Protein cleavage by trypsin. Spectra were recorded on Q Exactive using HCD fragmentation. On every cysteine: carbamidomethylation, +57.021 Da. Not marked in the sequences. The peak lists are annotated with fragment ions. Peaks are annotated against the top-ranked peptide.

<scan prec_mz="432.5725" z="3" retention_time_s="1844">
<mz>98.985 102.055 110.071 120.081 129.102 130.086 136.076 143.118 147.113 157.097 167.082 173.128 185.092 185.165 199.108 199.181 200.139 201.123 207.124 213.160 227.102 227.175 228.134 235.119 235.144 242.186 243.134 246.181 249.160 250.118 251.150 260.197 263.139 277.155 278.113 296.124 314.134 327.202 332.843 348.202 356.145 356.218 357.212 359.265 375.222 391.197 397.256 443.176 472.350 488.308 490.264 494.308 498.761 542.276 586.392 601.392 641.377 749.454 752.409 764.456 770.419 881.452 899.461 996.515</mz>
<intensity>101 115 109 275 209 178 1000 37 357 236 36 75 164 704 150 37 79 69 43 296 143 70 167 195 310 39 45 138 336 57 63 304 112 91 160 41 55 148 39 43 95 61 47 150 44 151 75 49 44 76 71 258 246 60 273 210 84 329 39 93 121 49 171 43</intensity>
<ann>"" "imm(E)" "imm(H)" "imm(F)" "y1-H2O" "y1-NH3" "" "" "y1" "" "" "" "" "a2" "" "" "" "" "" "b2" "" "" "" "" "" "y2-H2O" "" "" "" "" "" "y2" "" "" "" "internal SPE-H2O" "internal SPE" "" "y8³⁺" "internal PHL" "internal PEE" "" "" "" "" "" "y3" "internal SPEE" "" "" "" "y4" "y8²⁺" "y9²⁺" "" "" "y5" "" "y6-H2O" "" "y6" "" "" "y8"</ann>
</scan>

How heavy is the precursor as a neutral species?
In daltons, 1294.696, from (m/z − 1.00728) × 3.

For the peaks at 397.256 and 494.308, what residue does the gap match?
The match is proline (P): gap 97.052, residue mass 97.053.

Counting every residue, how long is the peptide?
11 amino acid residues.

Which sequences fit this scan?
VLSPEEFPHLK (prob. 99%)